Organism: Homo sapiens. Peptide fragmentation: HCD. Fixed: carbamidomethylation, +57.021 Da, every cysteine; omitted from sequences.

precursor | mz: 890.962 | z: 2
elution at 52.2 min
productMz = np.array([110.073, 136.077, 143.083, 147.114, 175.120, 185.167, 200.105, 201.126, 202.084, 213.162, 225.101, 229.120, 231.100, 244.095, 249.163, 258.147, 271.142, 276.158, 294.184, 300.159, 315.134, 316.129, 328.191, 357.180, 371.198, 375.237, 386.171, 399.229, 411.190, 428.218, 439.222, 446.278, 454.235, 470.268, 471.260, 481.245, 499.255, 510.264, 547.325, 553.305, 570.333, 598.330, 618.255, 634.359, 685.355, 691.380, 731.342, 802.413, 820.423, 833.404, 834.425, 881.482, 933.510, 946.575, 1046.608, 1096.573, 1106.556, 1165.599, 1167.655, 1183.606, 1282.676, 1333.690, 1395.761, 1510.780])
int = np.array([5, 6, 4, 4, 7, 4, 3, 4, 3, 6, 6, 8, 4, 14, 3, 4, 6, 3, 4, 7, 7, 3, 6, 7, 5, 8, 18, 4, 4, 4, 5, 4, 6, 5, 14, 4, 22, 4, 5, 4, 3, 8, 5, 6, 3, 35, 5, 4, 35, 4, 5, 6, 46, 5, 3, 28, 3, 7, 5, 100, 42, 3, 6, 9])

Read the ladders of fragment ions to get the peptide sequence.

At charge 2+, a precursor m/z of 890.962 gives a neutral mass of 1779.909 Da.

y-ion ladder, read starting at the C-terminus, from H2O plus a proton (19.018):
y1 175.120: +156.102 = R
y3 375.237: +200.117 = possibly L/I + S, or T + V (order not shown)
y4 446.278: +71.041 = A
y5 547.325: +101.047 = T
y6 634.359: +87.034 = S
y7 691.380: +57.021 = G
y8 820.423: +129.043 = E
y9 933.510: +113.087 = L/I
y10 1096.573: +163.063 = Y
y11 1183.606: +87.033 = S
y12 1282.676: +99.070 = V
y13 1395.761: +113.085 = L/I
y14 1510.780: +115.019 = D
Step from the final y ion to the whole peptide (MH+): 270.14 = possibly N + R (order not shown)

Series: b; read from: N-terminus; start: a proton (1.007):
b2 143.083: +142.076 = maybe A + A
b3 271.142: +128.059 = Q
b4 386.171: +115.029 = D
b5 499.255: +113.084 = L/I
b6 598.330: +99.075 = V
b7 685.355: +87.025 = S

Result: {142.076}QDLVSYLEGSTA{200.117}R, incomplete where a mass is shown. Mass does not tell L from I, so L stands for either.

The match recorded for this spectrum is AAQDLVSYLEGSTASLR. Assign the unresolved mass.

AA accounts for the 142.076 gap (calc. 142.074).
SL accounts for the 200.117 gap (calc. 200.116).
Calculated mass 1779.900 Da; observed 1779.909 Da.

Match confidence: 99%
Assignments:
136.077 imm Y
143.083 b2
175.120 y1
185.167 internal-LV-CO
200.105 internal-AQ
201.126 internal-SL
213.162 internal-LV
229.120 internal-DL
244.095 internal-QD
271.142 b3
300.159 internal-LEG
315.134 internal-AQD
328.191 internal-DLV
357.180 internal-QDL
375.237 y3
386.171 b4
428.218 internal-AQDL
446.278 y4
471.260 a5
481.245 b5-H2O
499.255 b5
547.325 y5
570.333 a6
598.330 b6
634.359 y6
685.355 b7
691.380 y7
802.413 y8-H2O
820.423 y8
933.510 y9
1096.573 y10
1165.599 y11-H2O
1183.606 y11
1282.676 y12
1395.761 y13
1510.780 y14